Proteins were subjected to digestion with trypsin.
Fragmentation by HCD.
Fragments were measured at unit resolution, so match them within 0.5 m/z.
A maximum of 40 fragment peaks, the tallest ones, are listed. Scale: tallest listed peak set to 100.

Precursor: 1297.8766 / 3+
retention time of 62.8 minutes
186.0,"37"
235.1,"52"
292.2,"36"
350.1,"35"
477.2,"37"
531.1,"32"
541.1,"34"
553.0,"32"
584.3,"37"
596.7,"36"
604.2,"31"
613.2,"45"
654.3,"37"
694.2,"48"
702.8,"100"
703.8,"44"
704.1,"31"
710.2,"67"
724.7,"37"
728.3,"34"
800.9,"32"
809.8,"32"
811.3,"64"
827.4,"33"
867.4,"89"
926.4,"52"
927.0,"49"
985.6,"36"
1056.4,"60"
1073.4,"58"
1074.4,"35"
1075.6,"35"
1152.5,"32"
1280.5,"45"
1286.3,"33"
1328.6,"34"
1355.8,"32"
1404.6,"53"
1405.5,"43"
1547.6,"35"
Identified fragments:
710.2 y5
811.3 y6 +T
926.4 y7 +D
1073.4 y8 +F
1547.6 y12
613.2 b11^2
867.4 b16^2
728.3 b20^3
1074.4 y8 13C
Candidate: LTDPHGPFAQC[+57.0215]HSAVDPSTYYSNC[+57.0215]LFDTC[+57.0215]NC[+57.0215]EK
Est. probability: 90%
Not ruled out: none in contention
PTMs: carbamidomethylation on C11, carbamidomethylation on C24, carbamidomethylation on C29 and carbamidomethylation on C31
Monoisotopic mass: 3890.6069 Da
Precursor error: +0.3 ppm
Measured neutral mass: 3890.608 Da